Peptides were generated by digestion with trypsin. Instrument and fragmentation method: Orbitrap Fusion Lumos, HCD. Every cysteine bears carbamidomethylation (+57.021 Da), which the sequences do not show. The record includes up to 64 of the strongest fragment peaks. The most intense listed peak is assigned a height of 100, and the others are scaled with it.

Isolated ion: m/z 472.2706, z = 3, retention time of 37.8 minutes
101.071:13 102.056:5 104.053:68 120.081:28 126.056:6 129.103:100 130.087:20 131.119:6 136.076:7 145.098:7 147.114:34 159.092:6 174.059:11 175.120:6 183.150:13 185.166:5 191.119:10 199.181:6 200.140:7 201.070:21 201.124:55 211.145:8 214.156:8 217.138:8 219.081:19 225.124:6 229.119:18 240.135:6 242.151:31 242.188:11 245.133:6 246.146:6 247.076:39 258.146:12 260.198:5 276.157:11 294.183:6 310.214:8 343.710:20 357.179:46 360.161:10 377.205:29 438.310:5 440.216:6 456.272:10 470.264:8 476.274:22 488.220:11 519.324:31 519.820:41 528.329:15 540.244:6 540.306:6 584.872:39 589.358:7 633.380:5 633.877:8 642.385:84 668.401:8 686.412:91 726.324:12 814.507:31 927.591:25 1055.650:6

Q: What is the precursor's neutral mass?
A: 1413.790 Da [(m/z − 1.00728) × 3].

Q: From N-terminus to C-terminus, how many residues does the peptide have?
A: Peptide length = 12 residues.

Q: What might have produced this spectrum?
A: MDIQIKPIVTEK
Confidence: high

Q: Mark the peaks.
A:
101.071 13 imm(Q)
102.056 5 imm(E)
104.053 68 imm(M)
120.081 28 n/a
126.056 6 n/a
129.103 100 y(1)-H2O
130.087 20 y(1)-NH3
131.119 6 n/a
136.076 7 n/a
145.098 7 n/a
147.114 34 y(1)
159.092 6 n/a
174.059 11 n/a
175.120 6 n/a
183.150 13 internal PI-CO
185.166 5 n/a
191.119 10 n/a
199.181 6 n/a
200.140 7 n/a
201.070 21 n/a
201.124 55 internal VT
211.145 8 internal PI
214.156 8 internal IQ-CO
217.138 8 n/a
219.081 19 a(2)
225.124 6 n/a
229.119 18 internal DI
240.135 6 n/a
242.151 31 internal IQ
242.188 11 internal IK
245.133 6 n/a
246.146 6 n/a
247.076 39 b(2)
258.146 12 y(2)-H2O
260.198 5 n/a
276.157 11 y(2)
294.183 6 n/a
310.214 8 internal PIV
343.710 20 y(6)++
357.179 46 internal DIQ
360.161 10 b(3)
377.205 29 y(3)
438.310 5 internal KPIV
440.216 6 n/a
456.272 10 n/a
470.264 8 internal DIQI
476.274 22 y(4)
488.220 11 b(4)
519.324 31 y(9)-H2O++
519.820 41 y(9)-NH3++
528.329 15 y(9)++
540.244 6 n/a
540.306 6 internal PIVTE
584.872 39 y(10)++
589.358 7 y(5)
633.380 5 y(11)-H2O++
633.877 8 y(11)-NH3++
642.385 84 y(11)++
668.401 8 y(6)-H2O
686.412 91 y(6)
726.324 12 n/a
814.507 31 y(7)
927.591 25 y(8)
1055.650 6 y(9)

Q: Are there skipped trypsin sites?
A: Zero.

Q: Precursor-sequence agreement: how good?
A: Against the calculated m/z of 472.2707, the error is -0.1 ppm.

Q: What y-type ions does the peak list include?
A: y1, y2, y3, y4, y5, y6, y7, y8, y9, y10 and y11.

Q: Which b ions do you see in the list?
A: b2, b3 and b4.